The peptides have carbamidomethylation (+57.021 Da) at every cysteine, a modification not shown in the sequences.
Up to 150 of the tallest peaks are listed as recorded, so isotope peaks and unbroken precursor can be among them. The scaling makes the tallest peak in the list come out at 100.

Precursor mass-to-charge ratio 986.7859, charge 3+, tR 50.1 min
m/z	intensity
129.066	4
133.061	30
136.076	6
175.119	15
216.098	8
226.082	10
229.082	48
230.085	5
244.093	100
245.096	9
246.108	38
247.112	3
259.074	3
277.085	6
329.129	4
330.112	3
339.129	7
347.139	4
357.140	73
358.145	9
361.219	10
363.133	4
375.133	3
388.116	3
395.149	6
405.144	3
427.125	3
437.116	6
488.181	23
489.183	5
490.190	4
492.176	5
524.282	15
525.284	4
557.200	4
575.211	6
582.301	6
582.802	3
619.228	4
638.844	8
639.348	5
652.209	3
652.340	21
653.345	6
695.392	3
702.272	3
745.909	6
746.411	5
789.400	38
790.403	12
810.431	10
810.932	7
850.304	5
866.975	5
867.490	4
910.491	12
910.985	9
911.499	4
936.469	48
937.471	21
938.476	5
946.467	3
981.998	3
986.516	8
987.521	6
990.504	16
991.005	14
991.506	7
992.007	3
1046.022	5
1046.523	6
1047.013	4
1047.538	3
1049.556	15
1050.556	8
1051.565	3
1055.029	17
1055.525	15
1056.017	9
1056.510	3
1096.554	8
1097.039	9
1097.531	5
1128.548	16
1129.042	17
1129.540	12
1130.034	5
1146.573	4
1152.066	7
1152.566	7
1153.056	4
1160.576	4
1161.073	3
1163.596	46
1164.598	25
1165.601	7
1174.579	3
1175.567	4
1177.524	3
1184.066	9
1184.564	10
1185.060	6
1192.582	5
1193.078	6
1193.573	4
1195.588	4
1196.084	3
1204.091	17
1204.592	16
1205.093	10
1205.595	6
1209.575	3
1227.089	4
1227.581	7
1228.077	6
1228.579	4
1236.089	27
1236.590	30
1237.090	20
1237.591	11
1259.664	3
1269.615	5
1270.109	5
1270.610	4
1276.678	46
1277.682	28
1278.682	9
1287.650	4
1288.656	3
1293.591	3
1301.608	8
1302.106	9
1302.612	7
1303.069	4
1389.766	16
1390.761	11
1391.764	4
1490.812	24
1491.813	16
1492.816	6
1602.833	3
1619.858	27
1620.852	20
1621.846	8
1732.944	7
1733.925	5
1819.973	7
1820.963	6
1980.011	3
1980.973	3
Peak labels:
175.119: y1 +R
361.219: y3 +SV
524.282: y4 +Y
652.340: y5 +Q
789.400: y6 +H
936.469: y7 +F
1049.556: y8 +I
1163.596: y9 +N
582.301: y9++
1276.678: y10 +I
638.844: y10++
1389.766: y11 +I
695.392: y11++
1490.812: y12 +T
745.909: y12++
1619.858: y13 +E
810.431: y13++
1732.944: y14 +I
866.975: y14++
1819.973: y15 +S
910.491: y15++
1980.011: y16 +C
990.504: y16++
1055.029: y17++ +E
1128.548: y18++ +M[Oxidation]
1192.582: y19++ +Q
1236.089: y20++ +S
1301.608: y21++ +M
229.082: b2 +[Acetyl]-AD
357.140: b3 +Q
488.181: b4 +M
575.211: b5 +S
850.304: b7 +QM[Oxidation]
1146.573: y9-NH3
1259.664: y10-NH3
1602.833: y13-NH3
981.998: y16-NH3++
1046.022: y17-H2O++
1160.576: y19-CH4SO++
1184.066: y19-NH3++
1204.091: y20-CH4SO++
1227.089: y20-H2O++
1227.581: y20-NH3++
1269.615: y21-CH4SO++
339.129: b3-H2O
557.200: b5-H2O
216.098: int. SQ
244.093: int. DQ
259.074: int. M[Oxidation]E-H2O
277.085: int. M[Oxidation]E
329.129: int. QMS-H2O
347.139: int. QMS
363.133: int. SQM[Oxidation]
375.133: int. DQM
405.144: int. QM[Oxidation]E
437.116: int. M[Oxidation]EC
492.176: int. SQM[Oxidation]E
136.076: immonium Y
230.085: b2 iso1
245.096: int. DQ iso1
358.145: b3 iso1
489.183: b4 iso1
525.284: y4 iso1
582.802: y9++ iso1
639.348: y10++ iso1
653.345: y5 iso1
746.411: y12++ iso1
790.403: y6 iso1
810.932: y13++ iso1
910.985: y15++ iso1
937.471: y7 iso1
938.476: y7 iso2
991.005: y16++ iso1
991.506: y16++ iso2
992.007: y16++ iso3
1046.523: y17-H2O++ iso1
1050.556: y8 iso1
1051.565: y8 iso2
1055.525: y17++ iso1
1129.042: y18++ iso1
1129.540: y18++ iso2
1130.034: y18++ iso3
1161.073: y19-CH4SO++ iso1
1164.598: y9 iso1
1165.601: y9 iso2
1184.564: y19-NH3++ iso1
1185.060: y19-NH3++ iso2
1193.078: y19++ iso1
1193.573: y19++ iso2
1204.592: y20-CH4SO++ iso1
1205.093: y20-CH4SO++ iso2
1205.595: y20-CH4SO++ iso3
1228.077: y20-NH3++ iso1
1228.579: y20-NH3++ iso2
1236.590: y20++ iso1
1237.090: y20++ iso2
1237.591: y20++ iso3
1270.109: y21-CH4SO++ iso1
1270.610: y21-CH4SO++ iso2
1277.682: y10 iso1
1278.682: y10 iso2
1302.106: y21++ iso1
1302.612: y21++ iso2
1390.761: y11 iso1
1391.764: y11 iso2
1491.813: y12 iso1
1492.816: y12 iso2
1620.852: y13 iso1
1621.846: y13 iso2
1820.963: y15 iso1
Proposed peptide: [Acetyl]-ADQMSQM[Oxidation]ECSIETIINIFHQYSVR
Match confidence: 0.99
Lower-ranked matches: nothing close
PTMs: acetylation on the N-terminus and oxidation on M7
Calculated mass: 2957.3358 Da
Precursor mass error: +0.0 ppm
Cleavages seen: 21 of 23
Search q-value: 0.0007
Neutral mass: 2957.336 Da
Residues whose order the peaks leave open: A1-D2, S22-V23

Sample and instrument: The digesting enzyme was trypsin. Instrument: Q Exactive HF, HCD.